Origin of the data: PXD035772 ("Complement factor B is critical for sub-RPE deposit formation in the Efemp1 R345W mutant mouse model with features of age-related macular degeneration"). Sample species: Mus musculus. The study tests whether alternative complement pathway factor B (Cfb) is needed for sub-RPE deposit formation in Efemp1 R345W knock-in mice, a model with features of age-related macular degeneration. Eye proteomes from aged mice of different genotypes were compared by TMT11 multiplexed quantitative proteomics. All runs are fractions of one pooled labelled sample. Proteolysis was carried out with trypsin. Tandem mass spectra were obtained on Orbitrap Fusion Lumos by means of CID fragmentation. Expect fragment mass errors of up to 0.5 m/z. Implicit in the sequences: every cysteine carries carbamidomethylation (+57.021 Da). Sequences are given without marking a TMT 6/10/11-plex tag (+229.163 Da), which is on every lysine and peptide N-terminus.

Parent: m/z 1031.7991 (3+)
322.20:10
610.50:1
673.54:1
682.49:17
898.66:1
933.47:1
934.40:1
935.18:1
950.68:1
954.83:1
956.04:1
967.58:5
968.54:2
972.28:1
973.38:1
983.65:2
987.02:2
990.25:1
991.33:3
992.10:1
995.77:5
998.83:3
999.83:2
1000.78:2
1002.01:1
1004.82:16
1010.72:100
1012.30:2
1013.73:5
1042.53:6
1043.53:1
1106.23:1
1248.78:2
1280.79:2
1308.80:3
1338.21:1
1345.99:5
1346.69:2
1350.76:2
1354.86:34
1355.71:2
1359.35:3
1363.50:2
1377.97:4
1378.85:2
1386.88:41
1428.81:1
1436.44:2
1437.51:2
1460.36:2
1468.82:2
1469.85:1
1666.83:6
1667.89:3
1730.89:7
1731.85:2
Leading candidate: M(ox)TGFNSGGNNTTTSN(deam)GSPSSNSGRPDFR
Match confidence: 0.55
Competing matches: M(ox)TGFNSGGN(deam)NTTTSNGSPSSNSGRPDFR (prob. 0.15); M(ox)TGFNSGGNN(deam)TTTSNGSPSSNSGRPDFR (prob. 0.10); M(ox)TGFN(deam)SGGNNTTTSNGSPSSNSGRPDFR (prob. 0.05)
The site of the modification is ambiguous.
Protein's organism: Mus musculus
Observed mass: 3092.375 Da
Ion assignments (top candidate): 322.20 is y2 | 682.49 is b4 | 1359.35 is y27 2+ | 1386.88 is b26 2+ | 1666.83 is y16 | 1667.89 is y16 13C | 1730.89 is b15 | 1731.85 is b15 13C